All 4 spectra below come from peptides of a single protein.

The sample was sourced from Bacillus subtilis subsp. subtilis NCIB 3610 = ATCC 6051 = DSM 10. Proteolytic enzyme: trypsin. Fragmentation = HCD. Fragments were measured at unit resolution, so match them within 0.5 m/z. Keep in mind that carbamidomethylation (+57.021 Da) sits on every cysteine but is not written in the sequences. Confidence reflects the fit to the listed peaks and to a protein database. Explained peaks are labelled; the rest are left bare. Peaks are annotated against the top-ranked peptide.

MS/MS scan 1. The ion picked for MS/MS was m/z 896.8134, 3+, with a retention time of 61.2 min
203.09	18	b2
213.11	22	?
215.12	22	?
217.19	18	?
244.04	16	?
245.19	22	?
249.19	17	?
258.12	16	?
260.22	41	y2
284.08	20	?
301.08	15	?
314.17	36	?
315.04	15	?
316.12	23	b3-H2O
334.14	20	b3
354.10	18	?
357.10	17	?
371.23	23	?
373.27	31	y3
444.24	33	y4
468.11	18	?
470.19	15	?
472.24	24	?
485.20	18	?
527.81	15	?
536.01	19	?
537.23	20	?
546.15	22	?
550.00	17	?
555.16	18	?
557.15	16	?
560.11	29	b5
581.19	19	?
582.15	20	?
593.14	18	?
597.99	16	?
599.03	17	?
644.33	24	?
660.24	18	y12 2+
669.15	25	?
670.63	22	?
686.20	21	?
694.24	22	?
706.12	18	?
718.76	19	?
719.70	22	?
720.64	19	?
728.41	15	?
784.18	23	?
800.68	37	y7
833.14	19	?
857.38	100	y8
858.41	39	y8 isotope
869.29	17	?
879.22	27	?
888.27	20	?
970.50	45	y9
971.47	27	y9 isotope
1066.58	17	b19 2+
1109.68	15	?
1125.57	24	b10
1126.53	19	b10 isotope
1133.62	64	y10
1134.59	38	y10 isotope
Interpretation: TTMILVTHDIDESVYLGNELAILK [0.99]

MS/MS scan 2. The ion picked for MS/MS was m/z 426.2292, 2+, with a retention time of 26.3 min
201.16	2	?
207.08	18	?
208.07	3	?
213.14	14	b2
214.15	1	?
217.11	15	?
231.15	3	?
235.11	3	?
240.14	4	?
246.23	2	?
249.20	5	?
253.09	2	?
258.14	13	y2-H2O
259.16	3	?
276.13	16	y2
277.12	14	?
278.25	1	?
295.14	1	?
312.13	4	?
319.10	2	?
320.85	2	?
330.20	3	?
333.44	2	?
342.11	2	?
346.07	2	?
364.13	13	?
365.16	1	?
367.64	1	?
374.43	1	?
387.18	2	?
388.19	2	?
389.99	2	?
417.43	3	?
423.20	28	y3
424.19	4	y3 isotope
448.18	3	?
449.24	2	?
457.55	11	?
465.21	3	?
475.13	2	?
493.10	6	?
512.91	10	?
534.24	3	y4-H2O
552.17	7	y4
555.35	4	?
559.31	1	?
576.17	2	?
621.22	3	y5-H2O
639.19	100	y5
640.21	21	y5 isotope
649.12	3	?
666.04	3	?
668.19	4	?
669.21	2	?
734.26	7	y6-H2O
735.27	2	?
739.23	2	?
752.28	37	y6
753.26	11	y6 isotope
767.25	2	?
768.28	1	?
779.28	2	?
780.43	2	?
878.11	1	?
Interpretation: VLSEFEK [0.99]

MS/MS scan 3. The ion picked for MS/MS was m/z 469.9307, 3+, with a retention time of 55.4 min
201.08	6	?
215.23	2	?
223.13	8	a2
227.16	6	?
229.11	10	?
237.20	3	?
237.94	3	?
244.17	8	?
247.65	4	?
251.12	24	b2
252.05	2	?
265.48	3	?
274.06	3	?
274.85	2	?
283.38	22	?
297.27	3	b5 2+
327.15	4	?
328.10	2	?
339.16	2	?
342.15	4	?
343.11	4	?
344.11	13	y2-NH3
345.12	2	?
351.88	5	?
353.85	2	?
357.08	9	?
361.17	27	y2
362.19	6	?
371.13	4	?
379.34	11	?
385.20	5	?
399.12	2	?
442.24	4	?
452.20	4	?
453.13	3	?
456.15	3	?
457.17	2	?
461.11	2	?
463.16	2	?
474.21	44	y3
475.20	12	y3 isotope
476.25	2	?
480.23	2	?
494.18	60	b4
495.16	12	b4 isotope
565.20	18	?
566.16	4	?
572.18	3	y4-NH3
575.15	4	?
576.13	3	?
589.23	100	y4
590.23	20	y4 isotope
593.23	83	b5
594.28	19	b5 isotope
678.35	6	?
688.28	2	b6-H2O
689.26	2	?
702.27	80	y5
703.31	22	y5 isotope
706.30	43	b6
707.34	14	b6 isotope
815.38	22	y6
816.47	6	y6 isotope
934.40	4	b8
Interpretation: HLQDVLLDIWR [0.99]

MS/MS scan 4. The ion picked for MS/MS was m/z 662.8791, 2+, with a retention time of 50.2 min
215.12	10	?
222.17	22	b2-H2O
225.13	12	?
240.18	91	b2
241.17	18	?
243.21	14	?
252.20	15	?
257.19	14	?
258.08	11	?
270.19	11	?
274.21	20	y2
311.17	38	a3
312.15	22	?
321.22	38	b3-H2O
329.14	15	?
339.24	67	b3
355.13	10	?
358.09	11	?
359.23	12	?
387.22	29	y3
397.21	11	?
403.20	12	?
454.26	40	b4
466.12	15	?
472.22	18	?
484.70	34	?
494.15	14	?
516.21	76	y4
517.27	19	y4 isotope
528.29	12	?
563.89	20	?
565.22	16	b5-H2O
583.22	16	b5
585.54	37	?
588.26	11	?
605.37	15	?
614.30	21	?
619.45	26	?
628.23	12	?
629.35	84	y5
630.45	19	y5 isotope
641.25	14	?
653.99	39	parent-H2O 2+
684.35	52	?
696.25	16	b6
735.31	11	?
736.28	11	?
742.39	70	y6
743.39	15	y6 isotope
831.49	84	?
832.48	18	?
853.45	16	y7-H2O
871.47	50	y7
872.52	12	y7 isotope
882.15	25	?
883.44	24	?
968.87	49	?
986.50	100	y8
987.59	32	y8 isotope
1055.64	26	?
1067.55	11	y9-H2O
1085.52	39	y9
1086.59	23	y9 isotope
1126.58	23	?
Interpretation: [-17.0265]-QKVDELIEIVR [0.99]

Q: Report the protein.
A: Aliphatic sulfonates import ATP-binding protein SsuB (ssuB, P97027).

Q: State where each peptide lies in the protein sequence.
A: QKVDELIEIVR (109-119), HLQDVLLDIWR (168-178), TTMILVTHDIDESVYLGNELAILK (182-205), VLSEFEK (237-243).

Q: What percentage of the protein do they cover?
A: The sequence coverage is 53 of 255 residues, equal to 21%.